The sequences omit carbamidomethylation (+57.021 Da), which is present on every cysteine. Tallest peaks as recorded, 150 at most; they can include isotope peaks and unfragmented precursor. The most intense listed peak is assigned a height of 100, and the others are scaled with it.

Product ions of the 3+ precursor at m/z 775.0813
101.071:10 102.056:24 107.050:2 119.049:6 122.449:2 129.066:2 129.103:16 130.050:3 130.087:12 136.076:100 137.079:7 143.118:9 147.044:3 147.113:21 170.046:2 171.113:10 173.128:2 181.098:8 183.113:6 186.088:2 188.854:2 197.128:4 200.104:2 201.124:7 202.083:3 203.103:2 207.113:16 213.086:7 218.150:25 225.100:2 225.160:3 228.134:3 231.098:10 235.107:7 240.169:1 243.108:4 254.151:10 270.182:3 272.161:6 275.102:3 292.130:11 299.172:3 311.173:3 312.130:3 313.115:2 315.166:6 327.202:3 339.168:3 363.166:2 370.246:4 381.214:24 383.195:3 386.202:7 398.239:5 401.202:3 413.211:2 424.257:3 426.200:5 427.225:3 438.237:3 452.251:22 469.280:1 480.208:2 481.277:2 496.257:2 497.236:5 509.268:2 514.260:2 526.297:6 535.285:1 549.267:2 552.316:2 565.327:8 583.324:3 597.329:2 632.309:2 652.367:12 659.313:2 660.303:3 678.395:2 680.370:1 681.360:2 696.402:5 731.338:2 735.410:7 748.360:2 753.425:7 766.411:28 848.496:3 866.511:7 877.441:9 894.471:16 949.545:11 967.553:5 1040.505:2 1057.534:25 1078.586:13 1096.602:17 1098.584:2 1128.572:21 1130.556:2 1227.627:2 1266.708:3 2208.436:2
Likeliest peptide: LGVGAQGLGLTEVAYQNSLAYAK - confident
Modifications: none; Theoretical neutral mass: 2322.2220 Da; Precursor mass error: +0.0 ppm; Cleavages seen: 20 of 22; Source protein: 3-methylmercaptopropionyl-CoA dehydrogenase (acaD, Q0KEG1); Residues: 298-320; Organism: Cupriavidus necator; Precursor neutral mass: 2322.222 Da; Stretches of unproven order: L1-G2, S18-L19
What each peak is: immonium Q (101.07); immonium E (102.06); int. GA (129.07); y1-H2O (129.10); y1-NH3 (130.09); immonium Y (136.08); immonium Y M+1 (137.08); a2 (143.12); y1 (147.11); b2 (171.11); int. QG (186.09); int. AQ (200.10); y2-NH3 (201.12); int. NS (202.08); int. TE-CO (203.10); int. AY-CO (207.11); int. TE-H2O (213.09); y2 (218.15); int. VGA (228.13); int. TE (231.10); int. AY (235.11); int. QN (243.11); int. GLT-H2O (254.15); b3 (270.18); int. GLT (272.16); int. YQ (292.13); int. QGL (299.17); int. NSL (315.17); b4 (327.20); int. AYQ (363.17); a5 (370.25); y3 (381.21); int. NSLA (386.20); b5 (398.24); int. GLTE (401.20); y4 (452.25); b6-NH3 (509.27); b6 (526.30); b7 (583.32); y6 (652.37); b8-H2O (678.40); b8 (696.40); b9-H2O (735.41); b9 (753.43); y7 (766.41); b10-H2O (848.50); b10 (866.51); y8-NH3 (877.44); y8 (894.47); b11-H2O (949.55); b11 (967.55); y9-NH3 (1040.51); y9 (1057.53); b12-H2O (1078.59); b12 (1096.60); y10 (1128.57); y11 (1227.63); b14 (1266.71)

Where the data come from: Sample source (organism): Cupriavidus necator H16. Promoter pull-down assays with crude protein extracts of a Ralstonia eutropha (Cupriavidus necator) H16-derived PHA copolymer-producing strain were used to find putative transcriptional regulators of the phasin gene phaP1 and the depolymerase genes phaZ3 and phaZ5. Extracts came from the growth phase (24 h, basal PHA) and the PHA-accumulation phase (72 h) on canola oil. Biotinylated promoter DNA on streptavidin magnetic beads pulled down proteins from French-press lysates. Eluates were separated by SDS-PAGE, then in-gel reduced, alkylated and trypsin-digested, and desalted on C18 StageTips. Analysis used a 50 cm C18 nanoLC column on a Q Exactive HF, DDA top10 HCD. Experimental condition: strain: Re2058/pCB113 (derived from H16); material: promoter pull-down eluate from crude protein extract; medium: mineral salts medium with canola oil and urea; treatment: promoter DNA pull-down. Proteins were subjected to digestion with trypsin. Acquired on Q Exactive HF. Fragments with a clear isotope pattern were recalculated as singly charged ions.